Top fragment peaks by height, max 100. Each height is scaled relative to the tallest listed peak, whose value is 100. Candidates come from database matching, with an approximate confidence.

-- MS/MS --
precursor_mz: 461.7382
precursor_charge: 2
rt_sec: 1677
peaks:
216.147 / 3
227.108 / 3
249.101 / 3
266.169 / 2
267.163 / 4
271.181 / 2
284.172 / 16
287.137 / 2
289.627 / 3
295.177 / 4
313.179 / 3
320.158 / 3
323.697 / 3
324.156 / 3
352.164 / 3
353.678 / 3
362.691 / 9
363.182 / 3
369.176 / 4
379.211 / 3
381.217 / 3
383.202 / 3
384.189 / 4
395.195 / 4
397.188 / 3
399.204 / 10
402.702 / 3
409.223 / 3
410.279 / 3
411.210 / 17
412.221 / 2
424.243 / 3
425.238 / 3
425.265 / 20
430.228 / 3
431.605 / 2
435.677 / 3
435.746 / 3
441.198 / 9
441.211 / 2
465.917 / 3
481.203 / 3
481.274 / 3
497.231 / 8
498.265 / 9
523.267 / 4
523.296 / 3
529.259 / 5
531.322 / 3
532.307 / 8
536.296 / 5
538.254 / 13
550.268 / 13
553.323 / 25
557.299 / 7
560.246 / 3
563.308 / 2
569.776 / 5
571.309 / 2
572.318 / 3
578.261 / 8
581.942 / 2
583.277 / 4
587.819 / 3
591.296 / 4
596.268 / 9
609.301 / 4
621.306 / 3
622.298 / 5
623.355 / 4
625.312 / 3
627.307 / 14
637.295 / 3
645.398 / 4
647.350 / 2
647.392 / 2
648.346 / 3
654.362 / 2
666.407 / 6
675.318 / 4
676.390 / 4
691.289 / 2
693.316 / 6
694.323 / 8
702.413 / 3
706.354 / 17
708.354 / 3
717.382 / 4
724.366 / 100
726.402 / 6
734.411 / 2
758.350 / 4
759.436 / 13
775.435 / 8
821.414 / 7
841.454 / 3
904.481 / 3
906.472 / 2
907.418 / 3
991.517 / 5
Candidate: TPPEVDHK
Chance of being right: 0.99
Calculated monoisotopic mass: 921.4556 Da
Share of listed intensity explained: 42%
Cleavages seen: 6 of 7
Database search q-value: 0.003
Measured neutral mass: 921.462 Da
Termini: one end was not made by the enzyme
Residues whose order the peaks leave open: H7-K8
Explained peaks:
724.366 y6
706.354 y6-H2O
411.210 y7++
284.172 y2
627.307 y5
538.254 internal PPEVD
399.204 y3
441.198 internal PEVD
362.691 y6++
498.265 y4
578.261 internal PEVDH
821.414 y7
609.301 y5-H2O
758.350 b7-H2O
353.678 y6-H2O++
324.156 internal PPE
352.164 internal VDH
481.203 internal EVDH
402.702 y7-NH3++

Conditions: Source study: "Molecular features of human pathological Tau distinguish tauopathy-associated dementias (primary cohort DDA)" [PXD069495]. Material from Homo sapiens was analysed. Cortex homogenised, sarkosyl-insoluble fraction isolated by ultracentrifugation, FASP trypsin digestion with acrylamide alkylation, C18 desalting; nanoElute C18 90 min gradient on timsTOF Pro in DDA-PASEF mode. Proteins were subjected to digestion with trypsin. Instrument | timsTOF Pro.